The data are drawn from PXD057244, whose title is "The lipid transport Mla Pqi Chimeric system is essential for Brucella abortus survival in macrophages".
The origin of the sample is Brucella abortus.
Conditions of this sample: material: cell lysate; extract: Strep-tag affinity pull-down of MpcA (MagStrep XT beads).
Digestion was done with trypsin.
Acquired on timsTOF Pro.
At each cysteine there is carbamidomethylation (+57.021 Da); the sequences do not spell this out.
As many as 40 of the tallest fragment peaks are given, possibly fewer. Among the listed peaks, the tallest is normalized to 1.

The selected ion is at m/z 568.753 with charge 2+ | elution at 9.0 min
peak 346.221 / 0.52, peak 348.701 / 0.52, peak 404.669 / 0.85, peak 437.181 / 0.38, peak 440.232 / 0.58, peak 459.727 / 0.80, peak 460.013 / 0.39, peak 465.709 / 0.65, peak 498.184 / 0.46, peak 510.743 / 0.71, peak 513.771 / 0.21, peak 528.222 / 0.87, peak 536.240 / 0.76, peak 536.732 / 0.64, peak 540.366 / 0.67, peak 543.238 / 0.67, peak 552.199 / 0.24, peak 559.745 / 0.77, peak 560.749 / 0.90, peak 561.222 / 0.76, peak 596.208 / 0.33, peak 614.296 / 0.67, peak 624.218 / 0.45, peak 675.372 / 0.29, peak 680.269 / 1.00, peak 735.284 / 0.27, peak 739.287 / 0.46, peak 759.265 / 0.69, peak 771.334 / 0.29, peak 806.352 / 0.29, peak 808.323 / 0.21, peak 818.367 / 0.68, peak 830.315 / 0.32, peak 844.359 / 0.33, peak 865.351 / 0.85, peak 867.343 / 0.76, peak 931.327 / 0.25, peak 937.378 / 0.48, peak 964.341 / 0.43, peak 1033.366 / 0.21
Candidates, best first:
1) ISAGAGQDDM[Oxidation]R (high, 99%)
Modifications: oxidation on M10 | Explained intensity: 20% | Backbone bonds with an ion: 5 of 10 | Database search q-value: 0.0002 | Protein: Outer membrane protein assembly factor BamA (bamA, Q57CY5) | Residues: 473-483
Peaks accounted for: 437.18 (y3), 552.20 (y4), 680.27 (y5), 808.32 (y7), 404.67 (y7++), 865.35 (y8), 559.75 (precursor-H2O++)